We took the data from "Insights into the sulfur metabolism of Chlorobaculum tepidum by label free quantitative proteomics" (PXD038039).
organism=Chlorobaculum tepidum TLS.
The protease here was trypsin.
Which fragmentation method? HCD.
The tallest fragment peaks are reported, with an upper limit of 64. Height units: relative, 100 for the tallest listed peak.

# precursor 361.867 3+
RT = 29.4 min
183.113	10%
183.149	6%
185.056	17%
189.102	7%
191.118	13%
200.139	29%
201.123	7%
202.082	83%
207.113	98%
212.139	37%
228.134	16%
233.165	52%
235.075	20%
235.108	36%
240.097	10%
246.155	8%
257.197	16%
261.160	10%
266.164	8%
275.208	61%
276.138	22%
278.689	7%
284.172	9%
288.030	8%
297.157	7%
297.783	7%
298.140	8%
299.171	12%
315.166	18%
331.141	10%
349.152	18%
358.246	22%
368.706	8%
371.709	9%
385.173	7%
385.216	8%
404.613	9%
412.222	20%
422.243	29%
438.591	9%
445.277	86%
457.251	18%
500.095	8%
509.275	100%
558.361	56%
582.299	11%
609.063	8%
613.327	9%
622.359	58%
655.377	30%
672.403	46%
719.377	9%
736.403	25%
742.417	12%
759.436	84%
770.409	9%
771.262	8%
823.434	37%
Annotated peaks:
| m/z | ion |
|---|---|
| 275.208 | y2 +KK |
| 422.243 | y3 +M(ox) |
| 509.275 | y4 +S |
| 622.359 | y5 +L |
| 736.403 | y6 +N |
| 368.706 | y6++ |
| 823.434 | y7 +S |
| 412.222 | y7++ |
| 261.160 | b2 +IF |
| 257.197 | y2-H2O |
| 358.246 | y3-CH4SO |
| 445.277 | y4-CH4SO |
| 558.361 | y5-CH4SO |
| 672.403 | y6-CH4SO |
| 719.377 | y6-NH3 |
| 759.436 | y7-CH4SO |
| 233.165 | a2 |
| 297.157 | int SNL-H2O |
| 315.166 | int SNL |
| 331.141 | int FSN-H2O |
| 349.152 | int FSN |
Suggested sequence: IFSNLSM(ox)KK (confidence 99%)
Modifications: oxidation on M7
Theoretical neutral mass: 1082.5794 Da
From protein: Glutamyl-tRNA reductase (hemA, Q93ST4)
Residues: 176-184
Stretches of unproven order: I1-F2